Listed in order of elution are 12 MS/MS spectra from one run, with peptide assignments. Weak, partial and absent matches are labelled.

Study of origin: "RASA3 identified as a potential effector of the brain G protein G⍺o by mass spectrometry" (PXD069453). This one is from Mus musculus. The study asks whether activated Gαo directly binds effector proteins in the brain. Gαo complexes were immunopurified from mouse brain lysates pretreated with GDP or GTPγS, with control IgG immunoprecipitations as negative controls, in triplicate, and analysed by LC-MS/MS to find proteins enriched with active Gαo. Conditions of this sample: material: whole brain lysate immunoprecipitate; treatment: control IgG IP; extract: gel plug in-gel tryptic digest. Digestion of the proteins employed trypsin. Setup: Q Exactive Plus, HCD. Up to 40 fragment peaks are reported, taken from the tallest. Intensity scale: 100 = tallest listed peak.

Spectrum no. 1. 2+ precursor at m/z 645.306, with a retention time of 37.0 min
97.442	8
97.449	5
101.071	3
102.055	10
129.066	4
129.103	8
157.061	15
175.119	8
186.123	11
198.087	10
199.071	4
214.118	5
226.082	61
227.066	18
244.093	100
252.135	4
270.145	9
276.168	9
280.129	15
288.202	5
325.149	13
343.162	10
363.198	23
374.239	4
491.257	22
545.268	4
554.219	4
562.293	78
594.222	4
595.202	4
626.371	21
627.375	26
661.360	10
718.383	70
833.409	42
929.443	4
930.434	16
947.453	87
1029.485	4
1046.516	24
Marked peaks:
175.119 → y(1) +R
276.168 → y(2) +T
363.198 → y(3) +S
491.257 → y(4) +Q
562.293 → y(5) +A
661.360 → y(6) +V
718.383 → y(7) +G
833.409 → y(8) +D
947.453 → y(9) +N
1046.516 → y(10) +V
244.093 → b(2) +[+42.0106]-SN
343.162 → b(3) +V
545.268 → y(5)-NH3
929.443 → y(9)-H2O
930.434 → y(9)-NH3
1029.485 → y(10)-NH3
226.082 → b(2)-H2O
227.066 → b(2)-NH3
325.149 → b(3)-H2O
554.219 → b(5)-H2O
102.055 → a(1)
186.123 → NV-CO internal
214.118 → NV internal
101.071 → imm. Q
Top hit: [+42.0106]-SNVNDGVAQSTR, 0.80

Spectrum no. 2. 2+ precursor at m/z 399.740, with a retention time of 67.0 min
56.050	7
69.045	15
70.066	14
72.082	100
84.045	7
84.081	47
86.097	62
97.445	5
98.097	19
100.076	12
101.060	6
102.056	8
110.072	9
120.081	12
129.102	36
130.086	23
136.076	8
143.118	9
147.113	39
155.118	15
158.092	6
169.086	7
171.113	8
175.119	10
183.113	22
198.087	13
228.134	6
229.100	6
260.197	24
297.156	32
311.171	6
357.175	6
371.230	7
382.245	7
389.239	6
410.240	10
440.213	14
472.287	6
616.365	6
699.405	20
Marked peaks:
147.113 → y(1) +K
260.197 → y(2) +I
389.239 → y(3) +E
616.365 → y(5) +NI
183.113 → b(2) +[+26.0157]-VG
297.156 → b(3) +N
410.240 → b(4) +I
129.102 → y(1)-H2O
130.086 → y(1)-NH3
371.230 → y(3)-H2O
98.097 → a(1)
155.118 → a(2)
382.245 → a(4)
228.134 → NI internal
357.175 → NIE internal
72.082 → imm. V
84.045 → imm. E-H2O
84.081 → imm. K-NH3
86.097 → imm. L/I
102.056 → imm. E
Top hit: [+26.0157]-VGNIEIK, 0.50

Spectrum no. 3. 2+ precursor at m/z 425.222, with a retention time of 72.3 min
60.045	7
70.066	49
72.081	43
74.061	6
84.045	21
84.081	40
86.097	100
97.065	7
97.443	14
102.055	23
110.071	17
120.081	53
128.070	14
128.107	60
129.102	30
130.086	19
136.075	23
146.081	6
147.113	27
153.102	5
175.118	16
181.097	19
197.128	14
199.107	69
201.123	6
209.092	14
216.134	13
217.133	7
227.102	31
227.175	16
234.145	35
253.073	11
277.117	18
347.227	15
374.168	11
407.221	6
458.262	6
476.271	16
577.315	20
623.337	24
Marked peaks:
147.113 → y(1) +K
234.145 → y(2) +S
347.227 → y(3) +I
476.271 → y(4) +E
623.337 → y(5) +F
227.102 → b(2) +[+26.0157]-EA
374.168 → b(3) +F
129.102 → y(1)-H2O
130.086 → y(1)-NH3
216.134 → y(2)-H2O
458.262 → y(4)-H2O
209.092 → b(2)-H2O
128.070 → a(1)
199.107 → a(2)
201.123 → IS internal
277.117 → FE internal
60.045 → imm. S
84.045 → imm. E-H2O
84.081 → imm. K-NH3
86.097 → imm. L/I
102.055 → imm. E
120.081 → imm. F
Top hit: [+26.0157]-EAFEISK, 0.85
Modifications: an acetaldehyde adduct on the N-terminus
Residues the ladder does not order: E1-A2

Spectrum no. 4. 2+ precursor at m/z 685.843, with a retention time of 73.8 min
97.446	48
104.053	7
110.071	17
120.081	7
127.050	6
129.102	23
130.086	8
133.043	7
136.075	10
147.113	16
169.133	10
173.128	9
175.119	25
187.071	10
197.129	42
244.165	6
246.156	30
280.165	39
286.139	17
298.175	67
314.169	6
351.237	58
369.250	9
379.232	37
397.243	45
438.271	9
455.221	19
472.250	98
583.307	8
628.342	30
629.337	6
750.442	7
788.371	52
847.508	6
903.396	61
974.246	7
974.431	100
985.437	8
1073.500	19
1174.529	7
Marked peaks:
175.119 → y(1) +R
246.156 → y(2) +A
472.250 → y(4) +PE
628.342 → y(6) +GV
788.371 → y(7) +C[+57.0215]
903.396 → y(8) +D
974.431 → y(9) +A
1073.500 → y(10) +V
197.129 → b(2) +[+26.0157]-LG
298.175 → b(3) +T
397.243 → b(4) +V
583.307 → b(6) +AD
455.221 → y(4)-NH3
280.165 → b(3)-H2O
379.232 → b(4)-H2O
169.133 → a(2)
369.250 → a(4)
187.071 → AD internal
286.139 → VAD internal
133.043 → imm. C(cam)
Top hit: [+26.0157]-LGTVADC[+57.0215]GVPEAR, 0.90
Modifications: an acetaldehyde adduct on the N-terminus and carbamidomethylation on C7
Residues the ladder does not order: L1-G2, G8-V9, P10-E11

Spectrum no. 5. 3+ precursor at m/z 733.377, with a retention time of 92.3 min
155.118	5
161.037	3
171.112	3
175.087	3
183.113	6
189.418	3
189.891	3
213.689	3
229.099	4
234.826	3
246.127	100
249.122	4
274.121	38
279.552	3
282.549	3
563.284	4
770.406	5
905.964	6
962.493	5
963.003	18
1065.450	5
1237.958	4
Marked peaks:
563.284 → y(5)
770.406 → y(13)++
905.964 → y(16)++ +GVD
962.493 → y(17)++ +I
274.121 → b(2) +C[+57.0215]I
246.127 → a(2)
171.112 → IG internal
963.003 → y(17)++ 13C
Top hit: C[+57.0215]IIGVDYPRPIVNHAETSR isolated at M+1, 0.60

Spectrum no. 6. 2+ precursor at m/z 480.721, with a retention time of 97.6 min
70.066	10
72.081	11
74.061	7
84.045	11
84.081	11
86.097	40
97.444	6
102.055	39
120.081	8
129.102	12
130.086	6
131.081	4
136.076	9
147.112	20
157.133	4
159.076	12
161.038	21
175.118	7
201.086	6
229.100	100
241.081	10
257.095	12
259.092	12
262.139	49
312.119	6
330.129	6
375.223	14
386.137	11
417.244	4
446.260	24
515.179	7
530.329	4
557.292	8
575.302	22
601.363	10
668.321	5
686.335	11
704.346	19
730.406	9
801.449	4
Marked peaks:
147.112 → y(1) +K
262.139 → y(2) +D
375.223 → y(3) +I
446.260 → y(4) +A
575.302 → y(5) +E
704.346 → y(6) +E
257.095 → b(2) +C[+39.9949]I
386.137 → b(3) +E
515.179 → b(4) +E
129.102 → y(1)-H2O
130.086 → y(1)-NH3
557.292 → y(5)-H2O
686.335 → y(6)-H2O
229.100 → a(2)
201.086 → EA internal
241.081 → EE-H2O internal
259.092 → EE internal
312.119 → EEA-H2O internal
330.129 → EEA internal
84.045 → imm. E-H2O
84.081 → imm. K-NH3
86.097 → imm. L/I
102.055 → imm. E
Top hit: C[+39.9949]IEEAIDK, 0.75

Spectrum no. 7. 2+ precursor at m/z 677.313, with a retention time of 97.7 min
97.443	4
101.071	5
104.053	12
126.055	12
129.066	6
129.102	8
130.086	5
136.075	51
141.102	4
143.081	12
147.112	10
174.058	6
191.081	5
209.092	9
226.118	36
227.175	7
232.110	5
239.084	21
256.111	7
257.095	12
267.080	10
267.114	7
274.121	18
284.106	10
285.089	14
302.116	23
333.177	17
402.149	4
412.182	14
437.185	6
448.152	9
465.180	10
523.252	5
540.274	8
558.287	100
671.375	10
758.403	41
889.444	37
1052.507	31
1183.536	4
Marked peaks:
147.112 → y(1) +K
333.177 → y(3) +GE
558.287 → y(5) +PQ
671.375 → y(6) +L
758.403 → y(7) +S
889.444 → y(8) +M
1052.507 → y(9) +Y
1183.536 → y(10) +M
302.116 → b(2) +[+42.0106]-QM
465.180 → b(3) +Y
129.102 → y(1)-H2O
130.086 → y(1)-NH3
540.274 → y(5)-H2O
284.106 → b(2)-H2O
285.089 → b(2)-NH3
448.152 → b(3)-NH3
143.081 → a(1)
274.121 → a(2)
437.185 → a(3)
226.118 → PQ internal
412.182 → PQGE internal
101.071 → imm. Q
104.053 → imm. M
136.075 → imm. Y
Top hit: [+42.0106]-QMYMSLPQGEK, 0.60

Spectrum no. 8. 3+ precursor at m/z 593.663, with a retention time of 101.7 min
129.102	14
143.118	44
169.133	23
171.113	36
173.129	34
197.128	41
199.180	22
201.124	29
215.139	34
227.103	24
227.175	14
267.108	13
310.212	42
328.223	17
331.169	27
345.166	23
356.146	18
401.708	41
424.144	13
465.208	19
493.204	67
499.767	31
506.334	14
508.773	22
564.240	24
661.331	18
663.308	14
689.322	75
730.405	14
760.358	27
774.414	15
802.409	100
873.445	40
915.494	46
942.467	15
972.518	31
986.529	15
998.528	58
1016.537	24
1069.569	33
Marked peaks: nothing assigned
Top hit: none found

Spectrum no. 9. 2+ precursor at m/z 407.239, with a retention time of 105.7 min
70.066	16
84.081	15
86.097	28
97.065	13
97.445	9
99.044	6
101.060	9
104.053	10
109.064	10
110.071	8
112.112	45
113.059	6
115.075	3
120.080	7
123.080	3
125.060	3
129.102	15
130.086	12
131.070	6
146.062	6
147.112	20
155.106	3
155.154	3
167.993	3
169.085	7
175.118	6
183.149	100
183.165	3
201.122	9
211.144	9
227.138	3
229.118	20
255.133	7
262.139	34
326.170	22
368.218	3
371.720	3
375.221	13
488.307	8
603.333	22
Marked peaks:
147.112 → y(1) +K
262.139 → y(2) +D
375.221 → y(3) +L
488.307 → y(4) +L
603.333 → y(5) +D
211.144 → b(2) +[+26.0157]-AL
326.170 → b(3) +D
129.102 → y(1)-H2O
130.086 → y(1)-NH3
70.066 → a(1)
183.149 → a(2)
201.122 → LD-CO internal
229.118 → LD internal
84.081 → imm. K-NH3
86.097 → imm. L/I
Top hit: [+26.0157]-ALDLLDK, 0.85
Modifications: an acetaldehyde adduct on the N-terminus
Residues the ladder does not order: A1-L2

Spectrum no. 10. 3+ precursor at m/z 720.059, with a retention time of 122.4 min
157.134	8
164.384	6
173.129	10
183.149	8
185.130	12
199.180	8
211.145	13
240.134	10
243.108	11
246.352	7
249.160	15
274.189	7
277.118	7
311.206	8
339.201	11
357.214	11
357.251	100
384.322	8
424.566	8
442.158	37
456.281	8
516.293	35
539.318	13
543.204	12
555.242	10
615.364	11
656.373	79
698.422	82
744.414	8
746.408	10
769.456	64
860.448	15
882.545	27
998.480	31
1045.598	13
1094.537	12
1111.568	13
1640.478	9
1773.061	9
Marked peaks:
357.251 → y(3) +PLK
698.422 → y(7)
769.456 → y(8) +A
882.545 → y(9) +I
1045.598 → y(10) +Y
357.214 → b(4)
456.281 → b(5) +V
998.480 → b(10)
1111.568 → b(11) +I
240.134 → b(3)-H2O
339.201 → b(4)-H2O
539.318 → b(6)-H2O
1094.537 → b(11)-NH3
157.134 → IA-CO internal
183.149 → PL-CO internal
185.130 → IA internal
211.145 → PL internal
243.108 → GGQ internal
442.158 → PDND internal
555.242 → PDNDI internal
Top hit: VGTVVTPDNDIYIAGGQVPLK isolated at M+2, 0.90
Modifications: none
Chemical formula: C97H158N24O31
Residues the ladder does not order: V1-V4, T6-D10, G15-V18, P19-K21

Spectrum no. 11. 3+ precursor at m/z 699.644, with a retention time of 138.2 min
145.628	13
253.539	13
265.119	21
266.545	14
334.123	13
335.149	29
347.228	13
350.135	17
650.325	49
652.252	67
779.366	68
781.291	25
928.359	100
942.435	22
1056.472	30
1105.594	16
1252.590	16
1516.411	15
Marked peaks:
335.149 → y(2) +C[+57.0215]R
652.252 → y(5) +GME
781.291 → y(6) +E
928.359 → y(7) +F
650.325 → b(6)
779.366 → b(7) +E
942.435 → b(8) +Y
1056.472 → b(9) +N
Top hit: [+26.0157]-THNSALEYNIFEGMEC[+57.0215]R, 0.75

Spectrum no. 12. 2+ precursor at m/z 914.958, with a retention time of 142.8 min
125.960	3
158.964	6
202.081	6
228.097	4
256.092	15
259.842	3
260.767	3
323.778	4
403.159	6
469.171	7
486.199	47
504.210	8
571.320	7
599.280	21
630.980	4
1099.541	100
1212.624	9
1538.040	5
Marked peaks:
1099.541 → y(10)
1212.624 → y(11) +I
256.092 → b(2) +[+26.0157]-DN
403.159 → b(3) +F
504.210 → b(4) +T
486.199 → b(4)-H2O
599.280 → b(5)-H2O
228.097 → a(2)
Top hit: [+26.0157]-DNFTLIPEGVNGIEER, 0.40